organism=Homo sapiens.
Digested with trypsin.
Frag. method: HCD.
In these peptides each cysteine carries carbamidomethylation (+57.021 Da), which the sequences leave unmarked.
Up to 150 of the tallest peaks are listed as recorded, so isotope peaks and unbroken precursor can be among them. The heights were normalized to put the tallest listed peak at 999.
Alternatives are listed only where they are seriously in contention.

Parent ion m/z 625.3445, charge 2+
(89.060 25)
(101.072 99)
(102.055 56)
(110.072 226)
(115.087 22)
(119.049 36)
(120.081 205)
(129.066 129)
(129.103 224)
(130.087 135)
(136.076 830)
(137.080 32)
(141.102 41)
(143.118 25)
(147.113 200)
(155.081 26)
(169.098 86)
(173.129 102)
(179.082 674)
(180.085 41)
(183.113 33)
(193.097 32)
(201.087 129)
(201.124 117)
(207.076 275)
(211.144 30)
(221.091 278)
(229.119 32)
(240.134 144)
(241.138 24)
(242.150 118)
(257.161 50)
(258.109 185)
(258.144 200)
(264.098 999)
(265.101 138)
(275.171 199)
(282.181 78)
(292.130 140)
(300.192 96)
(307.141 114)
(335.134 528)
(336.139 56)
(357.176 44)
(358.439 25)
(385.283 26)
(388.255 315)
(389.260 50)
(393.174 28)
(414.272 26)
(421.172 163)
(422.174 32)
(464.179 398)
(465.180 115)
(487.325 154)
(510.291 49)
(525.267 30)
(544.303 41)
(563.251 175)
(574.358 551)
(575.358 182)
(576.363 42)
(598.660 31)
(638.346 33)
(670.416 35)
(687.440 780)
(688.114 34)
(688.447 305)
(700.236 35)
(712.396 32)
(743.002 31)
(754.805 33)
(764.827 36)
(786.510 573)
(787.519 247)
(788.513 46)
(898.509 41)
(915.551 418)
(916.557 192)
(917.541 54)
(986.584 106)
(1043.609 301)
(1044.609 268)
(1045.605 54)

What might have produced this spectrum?
(+43.01)-YGAEVISVLQK (confidence 0.99)

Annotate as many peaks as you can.
147.11 is y1, 275.17 is y2, 388.26 is y3, 487.33 is y4, 574.36 is y5, 687.44 is y6, 786.51 is y7, 915.55 is y8, 986.58 is y9, 1043.61 is y10, 207.08 is b1, 264.10 is b2, 335.13 is b3, 464.18 is b4, 563.25 is b5, 129.10 is y1-H2O, 130.09 is y1-NH3, 257.16 is y2-H2O, 258.14 is y2-NH3, 670.42 is y6-NH3, 179.08 is a1, 307.14 is a3, 129.07 is int(GA), 173.13 is int(IS-CO), 183.11 is int(IS-H2O), 201.09 is int(AE), 201.12 is int(IS), 229.12 is int(EV), 242.15 is int(LQ), 258.11 is int(GAE), 282.18 is int(VIS-H2O), 300.19 is int(VIS), 357.18 is int(GAEV), 101.07 is imm. Q, 102.06 is imm. E, 136.08 is imm. Y, 137.08 is imm. Y isotope, 180.09 is a1 isotope, 265.10 is b2 isotope, 336.14 is b3 isotope, 389.26 is y3 isotope, 465.18 is b4 isotope, 575.36 is y5 isotope, 576.36 is y5 2nd isotope, 688.45 is y6 isotope, 787.52 is y7 isotope, 916.56 is y8 isotope, 1044.61 is y10 isotope, 1045.61 is y10 2nd isotope

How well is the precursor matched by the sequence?
Compared with the calculated m/z (625.3430), the error amounts to +2.4 ppm.